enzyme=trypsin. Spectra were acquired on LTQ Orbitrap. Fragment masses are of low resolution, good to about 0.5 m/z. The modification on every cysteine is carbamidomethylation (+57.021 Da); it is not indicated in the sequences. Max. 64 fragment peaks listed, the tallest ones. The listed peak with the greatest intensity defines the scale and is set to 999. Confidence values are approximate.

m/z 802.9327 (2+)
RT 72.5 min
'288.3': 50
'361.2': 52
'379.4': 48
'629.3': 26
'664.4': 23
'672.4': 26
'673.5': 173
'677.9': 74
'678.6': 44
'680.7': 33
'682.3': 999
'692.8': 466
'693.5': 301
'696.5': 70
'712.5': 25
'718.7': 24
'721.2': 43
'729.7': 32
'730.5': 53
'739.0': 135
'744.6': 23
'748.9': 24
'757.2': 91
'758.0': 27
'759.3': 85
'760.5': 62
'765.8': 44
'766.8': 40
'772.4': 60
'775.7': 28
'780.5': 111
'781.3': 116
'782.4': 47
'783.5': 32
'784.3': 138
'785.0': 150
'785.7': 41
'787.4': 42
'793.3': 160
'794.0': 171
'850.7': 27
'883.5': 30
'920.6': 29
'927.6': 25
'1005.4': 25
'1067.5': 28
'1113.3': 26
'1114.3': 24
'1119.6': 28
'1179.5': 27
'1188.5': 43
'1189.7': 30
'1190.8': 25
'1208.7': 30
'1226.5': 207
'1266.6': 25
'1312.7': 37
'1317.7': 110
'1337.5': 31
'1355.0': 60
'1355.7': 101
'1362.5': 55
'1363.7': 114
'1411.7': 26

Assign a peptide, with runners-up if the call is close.
GALPSGTTIEWLEPK[+6.0201] (very strong, 99%)

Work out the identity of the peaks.
y7 at 920.6 | y10 at 1179.5 | y11 at 1266.6 | y12 at 1363.7 | y12++ at 682.3 | y13++ at 739.0 | b12 at 1226.5 | b13 at 1355.7 | y3-H2O at 361.2 | y12-H2O++ at 673.5 | b9-H2O at 780.5 | b12-H2O at 1208.7 | b13-H2O at 1337.5 | parent-H2O++ at 794.0

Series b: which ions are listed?
b12 and b13.

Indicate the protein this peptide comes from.
Oxysterol-binding protein-related protein 11 (Osbpl11, Q8CI95), residues 290 to 304.

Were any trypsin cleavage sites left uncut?
None present.